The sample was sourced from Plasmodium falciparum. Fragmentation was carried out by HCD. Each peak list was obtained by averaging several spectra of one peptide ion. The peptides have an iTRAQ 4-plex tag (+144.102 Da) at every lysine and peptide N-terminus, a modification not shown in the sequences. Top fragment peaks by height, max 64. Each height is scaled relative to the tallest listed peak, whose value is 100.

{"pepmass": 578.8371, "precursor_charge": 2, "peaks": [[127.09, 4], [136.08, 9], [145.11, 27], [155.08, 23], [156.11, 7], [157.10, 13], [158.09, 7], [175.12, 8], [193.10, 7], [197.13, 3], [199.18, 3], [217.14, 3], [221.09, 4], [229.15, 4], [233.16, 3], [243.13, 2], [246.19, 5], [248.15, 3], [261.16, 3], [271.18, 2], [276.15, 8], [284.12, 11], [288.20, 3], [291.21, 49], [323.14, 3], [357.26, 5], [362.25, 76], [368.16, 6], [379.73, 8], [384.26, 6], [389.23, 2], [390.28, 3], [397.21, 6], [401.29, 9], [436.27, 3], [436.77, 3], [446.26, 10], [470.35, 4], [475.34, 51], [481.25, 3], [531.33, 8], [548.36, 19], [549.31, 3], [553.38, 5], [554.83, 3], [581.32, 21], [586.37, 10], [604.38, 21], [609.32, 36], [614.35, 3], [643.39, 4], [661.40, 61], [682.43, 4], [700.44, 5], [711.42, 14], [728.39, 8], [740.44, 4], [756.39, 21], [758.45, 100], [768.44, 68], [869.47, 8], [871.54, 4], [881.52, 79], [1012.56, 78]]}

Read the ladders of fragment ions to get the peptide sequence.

Given a precursor m/z of 578.8371 and a charge of 2+, the neutral mass equals 1155.660 Da.

The y ladder begins at 19.018 (water plus a proton) and is read from the C-terminus:
y1 175.12: +156.10 = R
y2 288.20: +113.08 = L/I
y3 401.29: +113.09 = L/I
y4 548.36: +147.07 = F
y5 711.42: +163.06 = Y
y6 768.44: +57.02 = G
y7 881.52: +113.08 = L/I
From the last y ion to the whole peptide (MH+): 275.15 = M with the terminal +144.10

b series, N-terminal residue first, counted from a proton (1.007):
b1 276.15: +275.14 = M with the terminal +144.10
b2 389.23: +113.08 = L/I
b3 446.26: +57.03 = G
b4 609.32: +163.06 = Y
b5 756.39: +147.07 = F
b6 869.47: +113.08 = L/I
The whole peptide (MH+ - H2O) lies 269.19 above the last b ion, matching perhaps L/I + R (order unknown)

The matching sequence is MIGYFLIR, which has a calculated mass of 1155.660 Da. The masses do not tell L from I, so that choice is not read from the ladders.

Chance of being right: 99%
Peak labels: 175.12: y1; 288.20: y2; 401.29: y3; 548.36: y4; 711.42: y5; 768.44: y6; 881.52: y7; 276.15: b1; 389.23: b2; 446.26: b3; 609.32: b4; 756.39: b5; 869.47: b6; 158.09: y1-NH3; 271.18: y2-NH3; 384.26: y3-NH3; 531.33: y4-NH3; 248.15: a1; 581.32: a4; 728.39: a5; 368.16: int GYF; 481.25: int IGYF; 136.08: Y immonium; 145.11: cleaved tag